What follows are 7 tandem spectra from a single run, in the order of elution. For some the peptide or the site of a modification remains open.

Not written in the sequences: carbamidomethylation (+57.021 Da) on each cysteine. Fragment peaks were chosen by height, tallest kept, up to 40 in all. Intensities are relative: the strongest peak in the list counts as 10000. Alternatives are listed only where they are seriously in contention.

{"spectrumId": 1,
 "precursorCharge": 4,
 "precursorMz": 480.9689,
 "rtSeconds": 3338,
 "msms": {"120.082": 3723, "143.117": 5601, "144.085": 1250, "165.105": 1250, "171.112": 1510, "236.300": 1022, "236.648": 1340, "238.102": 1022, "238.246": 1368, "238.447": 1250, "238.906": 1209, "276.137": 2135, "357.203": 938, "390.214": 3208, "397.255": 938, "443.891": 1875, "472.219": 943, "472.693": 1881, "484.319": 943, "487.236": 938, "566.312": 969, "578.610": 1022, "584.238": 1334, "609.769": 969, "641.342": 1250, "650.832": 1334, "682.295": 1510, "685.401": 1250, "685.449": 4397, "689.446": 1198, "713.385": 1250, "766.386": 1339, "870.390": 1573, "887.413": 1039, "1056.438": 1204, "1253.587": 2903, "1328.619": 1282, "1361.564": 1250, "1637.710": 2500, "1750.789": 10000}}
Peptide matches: not identified

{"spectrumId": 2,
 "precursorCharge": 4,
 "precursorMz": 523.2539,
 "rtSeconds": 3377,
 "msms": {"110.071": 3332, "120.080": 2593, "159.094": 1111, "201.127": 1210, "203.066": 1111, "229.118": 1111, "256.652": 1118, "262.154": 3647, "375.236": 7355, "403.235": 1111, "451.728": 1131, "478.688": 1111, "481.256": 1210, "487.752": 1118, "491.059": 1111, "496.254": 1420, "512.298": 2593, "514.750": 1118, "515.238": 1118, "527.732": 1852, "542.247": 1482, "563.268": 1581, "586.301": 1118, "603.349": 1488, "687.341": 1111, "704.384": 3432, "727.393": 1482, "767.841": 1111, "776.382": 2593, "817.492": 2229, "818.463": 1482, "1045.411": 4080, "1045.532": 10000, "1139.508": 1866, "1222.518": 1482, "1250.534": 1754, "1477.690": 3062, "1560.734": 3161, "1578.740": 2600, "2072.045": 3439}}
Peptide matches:
1) GGYILPWQEPALNTHLSR with a calcium ion in place of two protons (+37.947 Da); the site is not settled [40%]
Labelled peaks:
y2+	262.15
y3+	375.24
y4+	512.30
y4++	256.65
y6+	727.39
b13+	1477.69
b14+	1578.74
b14-H2O+	1560.73
immonium H	110.07
immonium W	159.09

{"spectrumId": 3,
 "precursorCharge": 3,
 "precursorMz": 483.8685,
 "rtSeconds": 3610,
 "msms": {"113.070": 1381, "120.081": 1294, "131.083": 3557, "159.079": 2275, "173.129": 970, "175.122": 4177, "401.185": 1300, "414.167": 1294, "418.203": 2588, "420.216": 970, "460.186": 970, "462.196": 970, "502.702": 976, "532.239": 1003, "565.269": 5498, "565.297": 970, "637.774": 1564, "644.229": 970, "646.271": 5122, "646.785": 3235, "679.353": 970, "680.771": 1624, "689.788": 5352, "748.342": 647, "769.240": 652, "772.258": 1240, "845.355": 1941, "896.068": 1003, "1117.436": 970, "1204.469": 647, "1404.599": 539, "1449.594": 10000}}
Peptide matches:
1) ASSIMDELFQDR with a potassium ion in place of a proton (+37.956 Da); the site is not settled [90%]
Labelled peaks:
y1+	175.12
y3+	418.20
y4+	565.27
y6+	845.36
y10++	646.27
y11++	689.79
b2+	159.08
b7+	772.26
a2+	131.08
immonium F	120.08

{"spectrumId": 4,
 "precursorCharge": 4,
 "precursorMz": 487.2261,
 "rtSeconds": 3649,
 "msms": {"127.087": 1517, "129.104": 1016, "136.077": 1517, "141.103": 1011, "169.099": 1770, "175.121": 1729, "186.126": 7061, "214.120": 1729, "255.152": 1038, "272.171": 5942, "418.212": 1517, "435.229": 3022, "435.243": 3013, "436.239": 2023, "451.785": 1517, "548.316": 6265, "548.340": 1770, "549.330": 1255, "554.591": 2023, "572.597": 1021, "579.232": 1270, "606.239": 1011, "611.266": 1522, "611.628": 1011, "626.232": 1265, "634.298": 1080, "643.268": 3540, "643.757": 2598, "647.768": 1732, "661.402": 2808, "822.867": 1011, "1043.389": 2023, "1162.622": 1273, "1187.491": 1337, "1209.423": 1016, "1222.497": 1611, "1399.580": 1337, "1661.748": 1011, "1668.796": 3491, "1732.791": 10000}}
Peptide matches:
1) NVASGEM[Oxidation]NSVLEILYPR plus a calcium ion in place of two protons (+37.947 Da), site not determined [90%]
Labelled peaks:
y1+	175.12
y2+	272.17
y3+	435.23
y4+	548.32
y5+	661.40
y14+	1661.75
y15+	1732.79
b2+	214.12
b10+	1043.39
y3-NH3+	418.21
y14-NH3++	822.87
y15-CH4SO+	1668.80
a2+	186.13
immonium Y	136.08

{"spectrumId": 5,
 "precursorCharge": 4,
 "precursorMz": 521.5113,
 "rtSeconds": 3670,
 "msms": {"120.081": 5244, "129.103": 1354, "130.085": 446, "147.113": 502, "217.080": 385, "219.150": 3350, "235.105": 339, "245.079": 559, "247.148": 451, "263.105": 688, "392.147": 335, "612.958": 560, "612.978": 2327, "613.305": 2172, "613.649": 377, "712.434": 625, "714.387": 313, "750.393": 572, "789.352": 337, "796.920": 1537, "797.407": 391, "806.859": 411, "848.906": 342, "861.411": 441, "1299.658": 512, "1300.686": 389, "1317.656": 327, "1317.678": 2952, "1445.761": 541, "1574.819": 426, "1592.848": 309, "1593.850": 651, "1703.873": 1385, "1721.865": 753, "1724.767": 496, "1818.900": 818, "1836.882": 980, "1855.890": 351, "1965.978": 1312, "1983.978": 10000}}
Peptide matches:
1) VFDEFKPLVEEPQNLIK with a calcium ion in place of two protons (+37.947 Da); the site is not settled [90%]
Labelled peaks:
y1+	147.11
y6+	712.43
y11+	1317.68
y12+	1445.76
y13+	1592.85
y13++	796.92
y14+	1721.87
y15+	1836.88
y15+++	612.98
y16+	1983.98
b2+	247.15
y1-H2O+	129.10
y1-NH3+	130.09
y7-H2O+	861.41
y11-H2O+	1299.66
y12-H2O++	714.39
y13-H2O+	1574.82
y14-H2O+	1703.87
y15-H2O+	1818.90
y16-H2O+	1965.98
a2+	219.15
int. DE-CO	217.08
int. DE	245.08
int. FD	263.11
int. FDE	392.15
immonium F	120.08

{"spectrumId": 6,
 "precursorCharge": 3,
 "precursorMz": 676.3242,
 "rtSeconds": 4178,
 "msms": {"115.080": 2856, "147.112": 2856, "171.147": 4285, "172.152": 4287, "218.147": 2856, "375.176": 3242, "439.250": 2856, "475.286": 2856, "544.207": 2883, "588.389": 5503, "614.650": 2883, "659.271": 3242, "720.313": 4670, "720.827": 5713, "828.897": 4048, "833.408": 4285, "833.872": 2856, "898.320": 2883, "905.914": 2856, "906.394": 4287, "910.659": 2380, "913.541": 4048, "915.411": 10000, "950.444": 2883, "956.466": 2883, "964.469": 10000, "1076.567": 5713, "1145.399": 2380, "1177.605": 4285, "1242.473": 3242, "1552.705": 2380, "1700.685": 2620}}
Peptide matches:
1) VVDGAFFPNEPLDLLSQK and a calcium ion in place of two protons (+37.947 Da), position not fixed by the fragments [30%]
Labelled peaks:
y1+	147.11
y4+	475.29
y8+	913.54
y14++	828.90
y17++	964.47
b8+	833.41
b14+	1552.71
y16-H2O++	905.91
y16-NH3++	906.39
a2+	171.15

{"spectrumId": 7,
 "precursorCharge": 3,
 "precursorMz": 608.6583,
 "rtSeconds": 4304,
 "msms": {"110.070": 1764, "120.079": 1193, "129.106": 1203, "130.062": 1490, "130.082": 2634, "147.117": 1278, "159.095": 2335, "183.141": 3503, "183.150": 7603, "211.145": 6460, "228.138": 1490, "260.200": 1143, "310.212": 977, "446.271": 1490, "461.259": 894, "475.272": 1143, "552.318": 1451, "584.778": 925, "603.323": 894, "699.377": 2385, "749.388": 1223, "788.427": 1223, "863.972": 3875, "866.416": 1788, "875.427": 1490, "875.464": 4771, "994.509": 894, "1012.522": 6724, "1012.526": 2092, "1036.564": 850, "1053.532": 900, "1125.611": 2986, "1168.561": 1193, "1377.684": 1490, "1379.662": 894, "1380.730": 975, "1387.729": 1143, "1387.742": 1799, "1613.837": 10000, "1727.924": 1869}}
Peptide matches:
1) PLVQNFLHSVNEWLK [99%]
Cleavages seen: 10 of 14
Order not shown by the fragments: Q4-N5, V10-E12, L14-K15
Labelled peaks:
y2+	260.20
y3+	446.27
y6+	788.43
y7+	875.46
y8+	1012.52
y9+	1125.61
y13+	1613.84
y14++	863.97
b2+	211.15
b3+	310.21
b5+	552.32
b6+	699.38
b8++	475.27
b9+	1036.56
y8-H2O+	994.51
y12-NH3++	749.39
a2+	183.15
immonium H	110.07
immonium F	120.08

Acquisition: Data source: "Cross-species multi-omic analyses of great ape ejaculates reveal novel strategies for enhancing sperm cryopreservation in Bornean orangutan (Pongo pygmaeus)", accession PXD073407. Organisms in this study: Pan troglodytes and Pongo pygmaeus. Sample conditions: material: seminal plasma. Cleaved with trypsin. Data acquired on Orbitrap Fusion.